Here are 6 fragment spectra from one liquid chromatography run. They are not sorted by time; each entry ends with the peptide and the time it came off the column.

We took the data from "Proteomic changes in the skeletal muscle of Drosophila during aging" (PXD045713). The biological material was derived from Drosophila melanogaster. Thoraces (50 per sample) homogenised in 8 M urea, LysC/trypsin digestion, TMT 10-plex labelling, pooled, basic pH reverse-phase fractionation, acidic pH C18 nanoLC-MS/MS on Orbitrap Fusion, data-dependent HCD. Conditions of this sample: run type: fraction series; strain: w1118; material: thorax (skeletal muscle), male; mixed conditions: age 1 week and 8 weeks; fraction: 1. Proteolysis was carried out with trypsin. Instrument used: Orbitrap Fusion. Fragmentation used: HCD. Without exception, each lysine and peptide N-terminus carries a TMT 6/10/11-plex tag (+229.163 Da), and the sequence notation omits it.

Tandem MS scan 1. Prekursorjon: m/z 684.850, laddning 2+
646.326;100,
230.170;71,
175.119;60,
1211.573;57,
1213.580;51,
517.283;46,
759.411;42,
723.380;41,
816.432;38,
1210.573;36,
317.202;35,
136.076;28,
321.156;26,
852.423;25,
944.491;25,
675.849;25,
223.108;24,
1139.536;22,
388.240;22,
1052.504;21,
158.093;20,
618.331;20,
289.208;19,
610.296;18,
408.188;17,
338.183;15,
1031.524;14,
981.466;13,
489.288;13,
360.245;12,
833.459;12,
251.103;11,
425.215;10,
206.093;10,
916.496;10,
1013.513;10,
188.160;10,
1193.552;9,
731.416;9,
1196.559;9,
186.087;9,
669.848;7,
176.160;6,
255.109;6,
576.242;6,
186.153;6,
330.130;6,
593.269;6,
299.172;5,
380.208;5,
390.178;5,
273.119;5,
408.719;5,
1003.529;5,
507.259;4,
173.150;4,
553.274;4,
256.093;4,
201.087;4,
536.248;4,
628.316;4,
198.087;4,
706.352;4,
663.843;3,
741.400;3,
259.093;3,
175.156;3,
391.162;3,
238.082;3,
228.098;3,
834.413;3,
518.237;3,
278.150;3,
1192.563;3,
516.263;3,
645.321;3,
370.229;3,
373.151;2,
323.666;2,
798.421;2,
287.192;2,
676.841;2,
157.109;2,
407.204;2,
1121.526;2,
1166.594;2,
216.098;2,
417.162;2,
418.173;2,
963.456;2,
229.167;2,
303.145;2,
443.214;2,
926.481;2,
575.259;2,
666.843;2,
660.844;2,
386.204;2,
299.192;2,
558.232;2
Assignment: SAEELGQSYR (0.99)
Explained peaks: 136.08 is Imm-Y, 157.11 is y1-H2O, 158.09 is y1-NH3, 175.12 is y1, 186.09 is internal GQ, 198.09 is internal QS-H2O, 201.09 is internal AE, 216.10 is internal QS, 223.11 is internal SY-CO, 230.17 is cleaved tag, 251.10 is internal SY, 255.11 is internal GQS-H2O, 259.09 is internal EE, 273.12 is internal GQS, 289.21 is a1, 299.17 is internal LGQ, 317.20 is b1, 321.16 is y2-NH3, 330.13 is internal AEE, 338.18 is y2, 360.25 is a2, 370.23 is b2-H2O, 386.20 is internal LGQS, 388.24 is b2, 407.20 is y3-H2O, 408.19 is y3-NH3, 425.22 is y3, 443.21 is internal AEEL, 489.29 is a3, 517.28 is b3, 518.24 is y9-NH3 2+, 536.25 is y4-NH3, 553.27 is y4, 593.27 is y5-NH3, 610.30 is y5, 618.33 is a4, 628.32 is b4-H2O, 646.33 is b4, 675.85 is p-H2O 2+, 706.35 is y6-NH3, 723.38 is y6, 731.42 is a5, 741.40 is b5-H2O, 759.41 is b5, 798.42 is b6-H2O, 816.43 is b6, 834.41 is y7-H2O, 852.42 is y7, 916.50 is a7, 926.48 is b7-H2O, 944.49 is b7, 963.46 is y8-H2O, 981.47 is y8, 1003.53 is a8, 1013.51 is b8-H2O, 1031.52 is b8, 1052.50 is y9
Retention time: 32.0 min

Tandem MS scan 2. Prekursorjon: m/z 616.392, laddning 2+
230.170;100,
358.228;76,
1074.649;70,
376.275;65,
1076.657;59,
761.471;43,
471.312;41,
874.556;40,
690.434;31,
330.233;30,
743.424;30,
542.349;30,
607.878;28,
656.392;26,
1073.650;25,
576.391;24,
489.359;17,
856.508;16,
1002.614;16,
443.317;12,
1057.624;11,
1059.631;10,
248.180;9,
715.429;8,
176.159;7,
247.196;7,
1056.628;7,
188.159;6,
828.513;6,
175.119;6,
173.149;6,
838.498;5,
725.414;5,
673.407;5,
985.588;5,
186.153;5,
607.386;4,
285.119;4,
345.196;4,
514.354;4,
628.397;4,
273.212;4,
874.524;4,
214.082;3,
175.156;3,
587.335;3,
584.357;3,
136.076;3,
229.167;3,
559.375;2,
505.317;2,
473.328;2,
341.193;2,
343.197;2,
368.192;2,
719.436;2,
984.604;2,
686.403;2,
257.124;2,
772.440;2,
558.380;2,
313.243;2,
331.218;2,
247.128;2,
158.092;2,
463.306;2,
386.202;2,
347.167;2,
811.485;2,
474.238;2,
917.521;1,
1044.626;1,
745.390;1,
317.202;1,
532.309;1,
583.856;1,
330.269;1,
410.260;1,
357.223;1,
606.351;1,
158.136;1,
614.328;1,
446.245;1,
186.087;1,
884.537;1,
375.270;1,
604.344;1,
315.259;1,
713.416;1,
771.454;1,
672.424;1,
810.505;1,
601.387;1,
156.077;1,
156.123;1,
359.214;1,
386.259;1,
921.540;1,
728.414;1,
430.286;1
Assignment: QLANSIK (0.90); else QIANSLK (0.10)
Leucine and isoleucine cannot be told apart here.
Explained peaks (top candidate): 158.09 is internal AN-CO, 186.09 is internal AN, 230.17 is cleaved tag, 330.23 is a1, 358.23 is b1, 376.28 is y1, 386.20 is internal LANS, 443.32 is a2, 471.31 is b2, 489.36 is y2, 514.35 is a3, 542.35 is b3, 558.38 is y3-H2O, 576.39 is y3, 607.39 is p-H2O 2+, 607.88 is p-NH3 2+, 628.40 is a4, 656.39 is b4, 672.42 is y4-H2O, 673.41 is y4-NH3, 690.43 is y4, 715.43 is a5, 725.41 is b5-H2O, 743.42 is b5, 761.47 is y5, 828.51 is a6, 838.50 is b6-H2O, 856.51 is b6, 874.56 is y6
Retention time: 43.4 min

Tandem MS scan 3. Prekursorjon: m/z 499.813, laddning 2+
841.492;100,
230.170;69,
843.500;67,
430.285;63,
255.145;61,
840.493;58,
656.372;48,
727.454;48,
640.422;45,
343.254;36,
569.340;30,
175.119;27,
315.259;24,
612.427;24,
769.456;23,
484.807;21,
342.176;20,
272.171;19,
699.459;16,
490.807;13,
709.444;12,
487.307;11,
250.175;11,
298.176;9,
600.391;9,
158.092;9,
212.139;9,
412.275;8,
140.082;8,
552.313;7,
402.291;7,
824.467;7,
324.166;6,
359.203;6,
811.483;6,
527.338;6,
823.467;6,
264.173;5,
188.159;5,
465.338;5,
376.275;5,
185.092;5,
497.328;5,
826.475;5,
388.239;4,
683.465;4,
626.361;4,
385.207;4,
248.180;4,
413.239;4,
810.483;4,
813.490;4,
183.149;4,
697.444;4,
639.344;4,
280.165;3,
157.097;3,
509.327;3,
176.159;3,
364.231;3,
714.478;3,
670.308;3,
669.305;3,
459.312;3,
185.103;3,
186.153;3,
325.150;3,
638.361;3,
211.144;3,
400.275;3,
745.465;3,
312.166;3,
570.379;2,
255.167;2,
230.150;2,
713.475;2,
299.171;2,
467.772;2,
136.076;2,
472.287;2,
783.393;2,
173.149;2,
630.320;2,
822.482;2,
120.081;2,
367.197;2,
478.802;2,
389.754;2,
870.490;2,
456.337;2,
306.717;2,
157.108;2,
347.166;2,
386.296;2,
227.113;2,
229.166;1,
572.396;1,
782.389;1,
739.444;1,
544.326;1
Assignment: LSPISPR (0.99)
Explained peaks: 157.10 is internal SP-CO, 157.11 is y1-H2O, 158.09 is y1-NH3, 175.12 is y1, 183.15 is internal PI-CO, 185.09 is internal SP, 211.14 is internal PI, 230.17 is cleaved tag, 255.15 is y2-NH3, 272.17 is y2, 280.17 is internal SPI-H2O, 298.18 is internal SPI, 315.26 is a1, 342.18 is y3-NH3, 343.25 is b1, 359.20 is y3, 385.21 is internal SPIS, 402.29 is a2, 412.28 is b2-H2O, 430.29 is b2, 472.29 is y4, 490.81 is p-H2O 2+, 509.33 is b3-H2O, 527.34 is b3, 552.31 is y5-NH3, 569.34 is y5, 612.43 is a4, 638.36 is y6-H2O, 639.34 is y6-NH3, 640.42 is b4, 656.37 is y6, 699.46 is a5, 709.44 is b5-H2O, 727.45 is b5
Retention time: 45.2 min

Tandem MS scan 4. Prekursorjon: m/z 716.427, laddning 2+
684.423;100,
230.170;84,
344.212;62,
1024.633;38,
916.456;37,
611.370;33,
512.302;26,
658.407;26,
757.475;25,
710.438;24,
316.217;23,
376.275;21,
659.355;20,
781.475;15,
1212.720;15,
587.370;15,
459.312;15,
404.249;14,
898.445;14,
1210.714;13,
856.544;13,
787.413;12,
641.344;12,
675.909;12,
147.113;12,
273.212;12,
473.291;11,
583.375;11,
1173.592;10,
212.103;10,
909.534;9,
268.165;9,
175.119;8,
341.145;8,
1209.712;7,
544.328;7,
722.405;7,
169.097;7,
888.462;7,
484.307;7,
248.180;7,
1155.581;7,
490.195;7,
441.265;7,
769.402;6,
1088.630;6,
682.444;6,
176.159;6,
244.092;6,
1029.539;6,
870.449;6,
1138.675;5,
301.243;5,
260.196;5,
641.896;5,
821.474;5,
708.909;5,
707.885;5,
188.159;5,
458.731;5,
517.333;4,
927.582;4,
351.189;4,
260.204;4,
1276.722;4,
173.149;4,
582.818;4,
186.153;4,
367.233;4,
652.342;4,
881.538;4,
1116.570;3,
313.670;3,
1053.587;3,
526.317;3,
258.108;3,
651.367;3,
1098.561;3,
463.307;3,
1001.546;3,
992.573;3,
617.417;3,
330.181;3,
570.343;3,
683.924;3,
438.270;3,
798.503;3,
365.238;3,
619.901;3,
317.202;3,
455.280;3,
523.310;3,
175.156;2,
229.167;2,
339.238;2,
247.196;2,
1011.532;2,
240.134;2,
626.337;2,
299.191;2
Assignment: NPAVVAQM(+15.99)K (0.90)
Explained peaks: 230.17 is cleaved tag, 268.17 is internal PAV, 316.22 is a1, 344.21 is b1, 367.23 is internal PAVV, 376.28 is y1, 438.27 is internal PAVVA, 441.27 is b2, 459.31 is y2-CH4SO, 484.31 is a3, 512.30 is b3, 523.31 is y2, 583.38 is a4, 587.37 is y3-CH4SO, 611.37 is b4, 651.37 is y3, 658.41 is y4-CH4SO, 682.44 is a5, 684.42 is p-CH4SO 2+, 710.44 is b5, 722.41 is y4, 757.48 is y5-CH4SO, 781.48 is b6, 821.47 is y5, 856.54 is y6-CH4SO, 881.54 is a7, 909.53 is b7, 927.58 is y7-CH4SO, 992.57 is b8-CH4SO, 1024.63 is y8-CH4SO, 1088.63 is y8
Retention time: 38.9 min

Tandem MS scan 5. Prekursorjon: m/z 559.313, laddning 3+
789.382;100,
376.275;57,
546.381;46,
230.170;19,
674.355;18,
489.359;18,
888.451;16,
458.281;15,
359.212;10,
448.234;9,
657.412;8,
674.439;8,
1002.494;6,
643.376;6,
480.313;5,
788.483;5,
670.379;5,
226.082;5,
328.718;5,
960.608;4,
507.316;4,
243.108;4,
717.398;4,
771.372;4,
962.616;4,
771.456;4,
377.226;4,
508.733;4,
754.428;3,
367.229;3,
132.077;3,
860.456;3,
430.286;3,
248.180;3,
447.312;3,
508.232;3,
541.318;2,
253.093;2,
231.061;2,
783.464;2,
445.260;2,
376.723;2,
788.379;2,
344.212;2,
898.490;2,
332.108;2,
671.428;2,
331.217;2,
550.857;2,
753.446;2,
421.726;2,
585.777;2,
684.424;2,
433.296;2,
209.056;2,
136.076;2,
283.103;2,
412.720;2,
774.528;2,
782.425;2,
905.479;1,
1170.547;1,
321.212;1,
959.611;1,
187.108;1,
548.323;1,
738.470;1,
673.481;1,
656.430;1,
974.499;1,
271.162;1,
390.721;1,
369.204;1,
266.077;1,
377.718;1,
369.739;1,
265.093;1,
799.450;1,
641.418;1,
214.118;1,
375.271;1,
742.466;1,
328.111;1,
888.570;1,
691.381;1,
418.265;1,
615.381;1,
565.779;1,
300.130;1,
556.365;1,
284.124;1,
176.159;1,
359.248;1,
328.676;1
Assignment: EVTDDVNQGLK (0.99)
Explained peaks: 214.12 is internal VN, 230.17 is cleaved tag, 231.06 is internal DD, 243.11 is internal NQ, 300.13 is internal NQG, 331.22 is a1, 332.11 is internal TDD, 359.21 is b1, 359.25 is y1-NH3, 376.28 is y1, 430.29 is a2, 458.28 is b2, 489.36 is y2, 541.32 is b3-H2O, 546.38 is y3, 656.43 is y4-H2O, 657.41 is y4-NH3, 674.36 is b4, 674.44 is y4, 771.37 is b5-H2O, 771.46 is y5-NH3, 788.48 is y5, 789.38 is b5, 860.46 is a6, 888.45 is b6, 974.50 is a7, 1002.49 is b7, 1170.55 is b9-NH3
Likely co-fragmented peptide: HLYHDLYMK, 3+, precursor 559.98. Ions: 480.31 is b2, 507.32 is y2, 643.38 is b3, 670.38 is y3, 783.46 is y4, 898.49 is y5
Retention time: 45.4 min

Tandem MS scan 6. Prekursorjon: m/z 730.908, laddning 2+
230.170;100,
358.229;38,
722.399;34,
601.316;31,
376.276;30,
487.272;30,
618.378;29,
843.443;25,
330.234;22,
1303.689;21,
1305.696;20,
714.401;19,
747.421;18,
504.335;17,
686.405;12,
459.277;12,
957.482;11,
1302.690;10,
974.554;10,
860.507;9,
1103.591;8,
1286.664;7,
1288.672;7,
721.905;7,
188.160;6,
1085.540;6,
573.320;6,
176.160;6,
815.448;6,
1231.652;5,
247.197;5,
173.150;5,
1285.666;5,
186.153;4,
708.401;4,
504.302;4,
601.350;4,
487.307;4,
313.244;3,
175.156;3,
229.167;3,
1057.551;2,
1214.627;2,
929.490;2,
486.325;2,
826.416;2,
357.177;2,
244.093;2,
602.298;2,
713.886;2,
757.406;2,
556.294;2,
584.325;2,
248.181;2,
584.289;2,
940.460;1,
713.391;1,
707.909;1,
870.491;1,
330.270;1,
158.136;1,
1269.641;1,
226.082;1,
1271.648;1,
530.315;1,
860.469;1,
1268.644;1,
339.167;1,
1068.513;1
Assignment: QENLENQK (0.99)
Explained peaks: 226.08 is internal EN-H2O, 230.17 is cleaved tag, 244.09 is internal EN, 330.23 is a1, 339.17 is internal ENL-H2O, 357.18 is internal ENL, 358.23 is b1, 376.28 is y1, 459.28 is a2, 486.33 is y2-H2O, 487.27 is b2, 487.31 is y2-NH3, 504.34 is y2, 573.32 is a3, 584.29 is b3-NH3, 601.32 is b3, 601.35 is y3-NH3, 618.38 is y3, 686.41 is a4, 714.40 is b4, 721.91 is p-H2O 2+, 722.40 is p-NH3 2+, 747.42 is y4, 815.45 is a5, 826.42 is b5-NH3, 843.44 is b5, 860.51 is y5, 929.49 is a6, 940.46 is b6-NH3, 957.48 is b6, 974.55 is y6, 1057.55 is a7, 1068.51 is b7-NH3, 1085.54 is b7, 1103.59 is y7
Retention time: 30.3 min